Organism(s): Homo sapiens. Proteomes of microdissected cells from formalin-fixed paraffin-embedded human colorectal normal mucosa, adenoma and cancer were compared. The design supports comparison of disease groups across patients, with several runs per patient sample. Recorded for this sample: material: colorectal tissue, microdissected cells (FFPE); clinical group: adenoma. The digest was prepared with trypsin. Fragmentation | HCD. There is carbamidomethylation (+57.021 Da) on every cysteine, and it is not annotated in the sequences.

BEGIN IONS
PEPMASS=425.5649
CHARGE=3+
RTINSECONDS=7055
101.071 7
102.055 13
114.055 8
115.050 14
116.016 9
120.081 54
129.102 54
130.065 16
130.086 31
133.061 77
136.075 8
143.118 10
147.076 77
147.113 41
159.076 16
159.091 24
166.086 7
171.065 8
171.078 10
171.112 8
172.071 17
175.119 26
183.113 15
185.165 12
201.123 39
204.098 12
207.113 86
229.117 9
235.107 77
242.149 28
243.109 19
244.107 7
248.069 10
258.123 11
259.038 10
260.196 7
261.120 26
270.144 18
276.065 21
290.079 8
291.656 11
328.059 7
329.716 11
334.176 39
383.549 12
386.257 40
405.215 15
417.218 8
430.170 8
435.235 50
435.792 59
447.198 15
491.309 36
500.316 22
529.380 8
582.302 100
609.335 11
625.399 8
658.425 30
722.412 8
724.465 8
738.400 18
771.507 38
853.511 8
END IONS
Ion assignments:
mz,ion
102.055,immonium E
129.102,y1-H2O
130.086,y1-NH3
147.113,y1
248.069,a2
260.196,y2
276.065,b2
329.716,y5++
386.257,y6++
435.792,y7++
491.309,y8-H2O++
500.316,y8++
529.380,y4
658.425,y5
771.507,y6
Putative peptide: DCEVIERLIK
Estimated confidence: 99%
Modifications: only the fixed ones
Elemental formula: C54H95N15O18S
Mass error: +2.2 ppm
Share of listed intensity explained: 28%
Backbone bonds with an ion: 7 of 9
Protein match: Dynamin-1-like protein (DNM1L, O00429)
Location: 643-652
Protein's organism: Homo sapiens
Measured neutral mass: 1273.673 Da
Order not shown by the fragments: D1-C2, R7-L8